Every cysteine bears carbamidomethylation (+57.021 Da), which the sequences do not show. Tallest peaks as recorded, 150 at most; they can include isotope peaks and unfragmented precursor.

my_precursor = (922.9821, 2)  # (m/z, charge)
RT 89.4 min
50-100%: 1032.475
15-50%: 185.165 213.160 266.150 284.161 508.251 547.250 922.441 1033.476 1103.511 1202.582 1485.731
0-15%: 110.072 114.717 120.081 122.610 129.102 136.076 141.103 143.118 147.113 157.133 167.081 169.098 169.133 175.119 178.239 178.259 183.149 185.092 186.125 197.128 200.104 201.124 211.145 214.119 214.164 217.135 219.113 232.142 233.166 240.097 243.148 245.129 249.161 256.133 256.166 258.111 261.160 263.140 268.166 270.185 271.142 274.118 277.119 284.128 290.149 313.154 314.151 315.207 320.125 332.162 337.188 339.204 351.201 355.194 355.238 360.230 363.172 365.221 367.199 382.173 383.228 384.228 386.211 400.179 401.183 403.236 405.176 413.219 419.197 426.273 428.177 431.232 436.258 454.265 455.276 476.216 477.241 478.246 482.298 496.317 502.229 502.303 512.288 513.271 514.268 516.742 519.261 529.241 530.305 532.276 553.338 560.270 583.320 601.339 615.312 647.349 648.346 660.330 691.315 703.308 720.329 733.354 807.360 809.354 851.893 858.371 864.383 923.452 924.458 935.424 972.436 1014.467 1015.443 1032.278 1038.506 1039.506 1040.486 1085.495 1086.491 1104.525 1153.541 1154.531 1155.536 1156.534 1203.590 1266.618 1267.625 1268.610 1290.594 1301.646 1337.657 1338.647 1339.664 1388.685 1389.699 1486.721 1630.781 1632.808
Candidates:
* VIFPSVVAPAGSPDAFDR, 0.99
Modifications: none
Formula: C85H129N21O25
Calculated monoisotopic mass: 1843.9468 Da
From protein: Plasmid segregation actin-type ATPase ParM (Moth_0345, Q2RLL0)
Location: 32-49
Taxon: Moorella thermoacetica
Precursor neutral mass: 1843.950 Da
Residues the ladder does not order: V1-I2, P13-D14, A15-F16
Marked peaks:
- 120.081: imm(F)
- 141.103: internal-AP-CO
- 167.081: internal-PS-H2O
- 169.098: internal-AP
- 175.119: y1+
- 185.092: internal-PS
- 185.165: a2+
- 213.160: b2+
- 214.164: b2+ isotope
- 217.135: internal-FP-CO
- 219.113: internal-AF
- 233.166: internal-IF-CO
- 245.129: internal-FP
- 261.160: internal-IF
- 266.150: internal-PSV-H2O
- 268.166: internal-VAP
- 284.161: internal-PSV
- 290.149: y2+
- 314.151: internal-FPS-H2O
- 332.162: internal-FPS
- 339.204: internal-VAPA
- 360.230: b3+
- 383.228: internal-PSVV
- 384.228: internal-PSVV isotope
- 419.197: y3-H2O+
- 431.232: internal-FPSV
- 454.265: internal-PSVVA
- 508.251: y4+
- 516.742: y10++
- 703.308: y6-NH3+
- 720.329: y6+
- 807.360: y7+
- 864.383: y8+
- 935.424: y9+
- 1014.467: y10-H2O+
- 1015.443: y10-NH3+
- 1032.475: y10+
- 1033.476: y10+ isotope
- 1085.495: y11-H2O+
- 1086.491: y11-H2O+ isotope
- 1103.511: y11+
- 1202.582: y12+
- 1203.590: y12+ isotope
- 1301.646: y13+
- 1388.685: y14+
- 1389.699: y14+ isotope
- 1485.731: y15+
- 1632.808: y16+

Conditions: Taxonomy: Moorella thermoacetica ATCC 39073. Proteins were subjected to digestion with trypsin. Run on Orbitrap Fusion Lumos, fragmented with HCD.